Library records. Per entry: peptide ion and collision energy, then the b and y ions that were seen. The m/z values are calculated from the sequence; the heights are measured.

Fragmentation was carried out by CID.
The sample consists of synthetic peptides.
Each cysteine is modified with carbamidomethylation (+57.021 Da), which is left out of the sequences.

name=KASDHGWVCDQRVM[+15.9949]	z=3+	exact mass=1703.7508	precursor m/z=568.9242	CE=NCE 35
#ProductMz,I,label
166.053,3,y1
265.122,5,y2
270.132,3,b5++
298.643,2,b6++
391.683,29,b7++
402.198,6,b4
412.673,33,y6++
421.223,13,y3
441.217,54,b8++
462.207,15,y7++
521.232,32,b9++
539.257,17,b5
549.281,58,y4
555.247,7,y8++
578.746,28,b10++
583.758,7,y9++
596.279,9,b6
642.775,5,b11++
652.287,14,y10++
664.308,46,y5
709.801,3,y11++
720.826,21,b12++
753.317,32,y12++
770.360,52,b13++
782.358,20,b7
788.835,100,y13++
824.339,100,y6
881.426,16,b8
923.407,32,y7
1109.487,2,y8
1156.484,1,b10
1166.508,3,y9
//

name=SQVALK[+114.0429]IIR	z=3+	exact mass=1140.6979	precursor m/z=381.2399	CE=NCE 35
#ProductMz,I,label
175.119,16,y1
201.147,2,y3++
216.098,43,b2
288.203,36,y2
315.166,17,b3
322.216,51,y4++
371.216,15,b6++
386.203,5,b4
401.287,77,y3
414.277,37,y6++
427.758,7,b7++
463.811,100,y7++
484.300,2,b8++
499.287,26,b5
527.840,2,y8++
643.425,7,y4
741.425,3,b6
756.509,3,y5
854.509,2,b7
//

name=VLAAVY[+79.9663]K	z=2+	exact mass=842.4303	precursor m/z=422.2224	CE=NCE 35
#ProductMz,I,label
213.160,32,b2
284.197,7,b3
316.146,1,y5++
355.234,5,b4
372.688,3,y6++
390.142,6,y2
454.302,2,b5
489.211,9,y3
560.248,15,y4
631.285,100,y5
744.369,3,y6
//

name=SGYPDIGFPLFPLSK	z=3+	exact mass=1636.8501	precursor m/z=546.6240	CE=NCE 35
#ProductMz,I,label
222.644,2,y4++
296.179,2,y5++
308.124,6,b3
401.247,100,y7++
405.177,6,b4
444.282,7,y4
474.781,6,y8++
503.292,4,y9++
520.204,5,b5
559.834,1,y10++
591.350,10,y5
633.288,4,b6
665.874,36,y12++
690.309,29,b7
704.434,4,y6
747.406,8,y13++
801.487,36,y7
837.378,32,b8
934.430,1,b9
1047.515,3,b10
//

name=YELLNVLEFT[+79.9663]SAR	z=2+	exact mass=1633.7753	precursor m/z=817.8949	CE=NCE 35
#ProductMz,I,label
246.156,3,y2
293.113,18,b2
333.188,10,y3
395.660,3,y6++
406.197,17,b3
452.202,6,y7++
514.202,13,y4
519.281,7,b4
558.758,7,y9++
615.300,26,y10++
633.324,36,b5
661.271,34,y5
671.842,15,y11++
732.393,51,b6
736.363,23,y12++
790.313,82,y6
845.477,12,b7
903.397,100,y7
974.519,11,b8
1002.466,34,y8
1116.509,39,y9
1121.588,8,b9
1229.593,14,y10
1302.602,1,b10
1342.677,7,y11
1389.634,2,b11
1460.671,2,b12
//

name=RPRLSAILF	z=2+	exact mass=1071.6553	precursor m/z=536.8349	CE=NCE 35
#ProductMz,I,label
166.086,13,y1
254.161,14,b2
279.170,12,y2
305.693,4,b5++
341.211,12,b6++
397.753,39,b7++
410.262,6,b3
454.295,100,b8++
463.292,64,y4
523.346,2,b4
681.415,2,b6
794.500,11,b7
819.509,15,y7
907.584,8,b8
916.561,13,y8
//

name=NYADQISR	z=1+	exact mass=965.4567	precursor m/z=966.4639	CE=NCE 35
#ProductMz,I,label
349.151,2,b3
375.235,3,y3
464.178,3,b4
503.294,100,y4
592.236,7,b5
618.321,5,y5
689.358,2,y6
705.320,7,b6
792.352,2,b7
852.421,5,y7
//

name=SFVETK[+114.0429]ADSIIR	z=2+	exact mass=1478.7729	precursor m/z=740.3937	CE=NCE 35
#ProductMz,I,label
235.108,15,b2
288.203,14,y2
334.176,14,b3
401.287,13,y3
403.706,1,b6++
458.764,6,y7++
463.219,10,b4
488.319,50,y4
509.288,29,y8++
573.809,13,y9++
596.796,2,b10++
603.346,48,y5
623.344,82,y10++
674.383,100,y6
696.878,6,y11++
806.404,21,b6
877.441,16,b7
916.521,52,y7
992.468,22,b8
1017.569,68,y8
1079.500,6,b9
1146.611,53,y9
1192.584,11,b10
1245.680,9,y10
1305.668,18,b11
//

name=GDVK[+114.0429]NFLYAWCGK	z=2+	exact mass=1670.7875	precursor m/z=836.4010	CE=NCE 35
#ProductMz,I,label
272.124,1,b3
364.165,39,y3
514.262,23,b4
550.244,62,y4
621.281,93,y5
628.305,10,b5
654.822,4,b10++
700.843,34,y10++
734.838,1,b11++
750.377,46,y11++
763.348,2,b12++
775.373,21,b6
784.345,100,y6
807.890,4,y12++
888.457,34,b7
897.429,51,y7
1044.497,43,y8
1051.521,39,b8
1122.558,32,b9
1158.540,76,y9
1308.637,24,b10
1400.678,3,y10
1468.668,9,b11
1525.689,2,b12
//

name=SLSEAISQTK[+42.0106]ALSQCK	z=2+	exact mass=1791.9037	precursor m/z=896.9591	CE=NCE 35
#ProductMz,I,label
288.155,3,b3
307.143,13,y2
417.198,7,b4
435.202,10,y3
488.235,7,b5
489.258,1,y8++
522.234,84,y4
596.803,2,y10++
601.319,15,b6
635.318,30,y5
636.346,4,b12++
653.345,1,y11++
688.351,6,b7
706.355,43,y6
743.891,1,b14++
753.385,2,y13++
796.901,10,y14++
816.410,6,b8
823.906,2,b15++
853.443,2,y15++
876.461,24,y7
917.457,6,b9
977.508,32,y8
1087.563,15,b10
1105.567,19,y9
1158.600,17,b11
1192.599,100,y10
1271.684,44,b12
1305.683,16,y11
1358.716,12,b13
1376.720,7,y12
1486.775,8,b14
1646.805,5,b15
//

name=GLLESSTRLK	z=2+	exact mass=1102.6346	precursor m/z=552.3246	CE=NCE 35
#ProductMz,I,label
171.113,5,b2
260.197,6,y2
284.197,14,b3
346.208,5,y6++
410.730,14,y7++
413.239,10,b4
416.298,12,y3
422.730,6,b8++
467.272,100,y8++
479.272,3,b9++
500.271,5,b5
517.346,24,y4
523.814,15,y9++
587.304,3,b6
604.378,38,y5
688.351,3,b7
691.410,89,y6
820.452,63,y7
844.452,17,b8
933.536,21,y8
957.536,22,b9
//